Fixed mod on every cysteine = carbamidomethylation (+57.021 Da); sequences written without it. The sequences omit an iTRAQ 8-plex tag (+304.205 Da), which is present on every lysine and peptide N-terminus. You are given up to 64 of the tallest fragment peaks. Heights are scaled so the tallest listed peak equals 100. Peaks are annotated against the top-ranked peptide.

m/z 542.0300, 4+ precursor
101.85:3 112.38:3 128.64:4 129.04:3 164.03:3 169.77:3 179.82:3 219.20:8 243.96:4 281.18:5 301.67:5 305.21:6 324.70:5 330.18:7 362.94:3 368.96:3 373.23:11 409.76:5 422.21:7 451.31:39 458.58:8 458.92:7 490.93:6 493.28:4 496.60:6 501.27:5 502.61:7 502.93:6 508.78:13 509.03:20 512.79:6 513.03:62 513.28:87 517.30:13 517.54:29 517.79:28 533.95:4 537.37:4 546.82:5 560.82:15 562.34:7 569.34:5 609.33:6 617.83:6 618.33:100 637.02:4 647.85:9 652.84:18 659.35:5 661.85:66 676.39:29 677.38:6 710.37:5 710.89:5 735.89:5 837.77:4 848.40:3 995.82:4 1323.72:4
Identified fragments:
* 451.31 = y1 +K
* 422.21 = y4++ +PS[+79.9663]Q
* 409.76 = b4++
* 517.30 = b6++ +TN
* 560.82 = b7++ +S
* 618.33 = b8++ +D
* 661.85 = b9++ +S
* 710.37 = b10++ +P
* 562.34 = y2-NH3
* 324.70 = y3-H3PO4++
* 373.23 = y4-H3PO4++
* 508.78 = b6-NH3++
* 609.33 = b8-H2O++
* 652.84 = b9-H2O++
* 517.54 = precursor-H3PO4++++
* 305.21 = tag ion
* 517.79 = precursor-H3PO4++++ isotope
Candidates, best first:
- RLPFTNSDSPS[+79.9663]QK (probable)
Mods: phosphorylation on S11 | Formula: C77[13C]14H150N25[15N]2O31P | Theoretical neutral mass: 2164.1139 Da | Precursor mass error: -10.6 ppm | Explained intensity: 49% | Bond coverage: 7 of 12 | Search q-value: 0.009 | Protein's organism: Phaeodactylum tricornutum | Measured neutral mass: 2164.091 Da | Stretches of unproven order: R1-F4, T5-N6, S11-Q12

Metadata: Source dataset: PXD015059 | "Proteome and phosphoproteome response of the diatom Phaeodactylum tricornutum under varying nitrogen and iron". Sampled organism(s): Phaeodactylum tricornutum. Experimental condition: material: cells. Proteolysis was carried out with trypsin. The mass spectrometer used for acquisition was LTQ Orbitrap Velos.